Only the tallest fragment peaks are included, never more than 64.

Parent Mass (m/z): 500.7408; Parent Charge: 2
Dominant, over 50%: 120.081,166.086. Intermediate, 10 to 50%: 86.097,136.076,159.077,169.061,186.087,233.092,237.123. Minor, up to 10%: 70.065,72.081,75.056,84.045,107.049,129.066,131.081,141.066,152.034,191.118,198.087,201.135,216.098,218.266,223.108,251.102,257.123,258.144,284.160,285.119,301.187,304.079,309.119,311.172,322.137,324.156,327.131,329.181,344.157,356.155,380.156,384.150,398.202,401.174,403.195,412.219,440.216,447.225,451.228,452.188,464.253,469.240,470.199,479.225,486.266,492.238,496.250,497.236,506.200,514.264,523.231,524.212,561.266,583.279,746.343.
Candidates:
#1 GQASGLYSAF (high)
Formula: C45H65N11O15; Monoisotopic mass: 999.4662 Da; Error: +0.9 ppm; Matched intensity: 80%; Backbone bonds with an ion: 8 of 9; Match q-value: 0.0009; Protein: Transcription factor SOX-10 (SOX10, P56693); Measured neutral mass: 999.467 Da; Stretches of unproven order: G1-Q2
Peaks accounted for:
- y1, 166.086
- imm. F, 120.081
- imm. Y, 136.076
- b2, 186.087
- y2, 237.123
- imm. L/I, 86.097
- internal AS, 159.077
- b2-NH3, 169.061
- internal YS-H2O, 233.092
- internal AS-CO, 131.081
- b3, 257.123
- b6, 514.264
- internal YS, 251.102
- internal ASGL, 329.181
- internal YS-CO, 223.108
- internal SGL, 258.144
- b6-H2O, 496.250
- b6-NH3, 497.236
- b4-NH3, 327.131
- internal ASG, 216.098
- internal ASG-H2O, 198.087
- a6, 486.266
- imm. Q-NH3, 84.045
- internal AS-H2O, 141.066
- b5-NH3, 384.150
- y3, 324.156
- b4, 344.157
- b5, 401.174
- internal YSA, 322.137
- b8-H2O, 746.343

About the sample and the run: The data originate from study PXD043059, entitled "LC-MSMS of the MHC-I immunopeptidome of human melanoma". Source organism: Homo sapiens. No protease was added before measurement. Measured on orbitrap.